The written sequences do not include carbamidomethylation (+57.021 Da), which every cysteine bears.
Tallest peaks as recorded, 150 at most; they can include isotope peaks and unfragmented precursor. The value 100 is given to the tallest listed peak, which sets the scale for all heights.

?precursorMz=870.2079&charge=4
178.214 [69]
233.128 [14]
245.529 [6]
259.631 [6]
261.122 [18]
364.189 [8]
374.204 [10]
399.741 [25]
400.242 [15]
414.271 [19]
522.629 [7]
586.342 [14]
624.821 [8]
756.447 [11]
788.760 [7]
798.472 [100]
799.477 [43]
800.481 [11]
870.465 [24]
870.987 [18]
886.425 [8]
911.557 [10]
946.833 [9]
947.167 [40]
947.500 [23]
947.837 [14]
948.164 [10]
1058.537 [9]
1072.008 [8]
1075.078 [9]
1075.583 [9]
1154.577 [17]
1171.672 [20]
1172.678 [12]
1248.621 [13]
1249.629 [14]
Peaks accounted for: 414.271 y4; 798.472 y8; 399.741 y8^2; 911.557 y9; 1171.672 y11; 586.342 y11^2; 756.447 b7; 233.128 int. PY-28; 261.122 int. PY; 364.189 int. YSL; 400.242 y8^2 13C; 799.477 y8 13C; 800.481 y8 13C2; 1172.678 y11 13C
Peptide call: KMAAQIIGNMYSLTDQK[GG]DLAPYLPSVTPGLK (prob. 50%); or K[GG]MAAQIIGNMYSLTDQKDLAPYLPSVTPGLK (prob. 5%)
Measured neutral mass: 3476.802 Da

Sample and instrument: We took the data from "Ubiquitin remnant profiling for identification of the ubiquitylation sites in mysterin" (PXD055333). The material is from Homo sapiens. Recorded for this sample: strain: HEK293T; material: cells; genotype: mysterin RING finger mutant (H4014N) overexpression; extract: K-ε-GG ubiquitin remnant peptide enrichment. Digestion was done with trypsin. The instrument was Orbitrap Fusion Lumos, and the fragmentation method was HCD.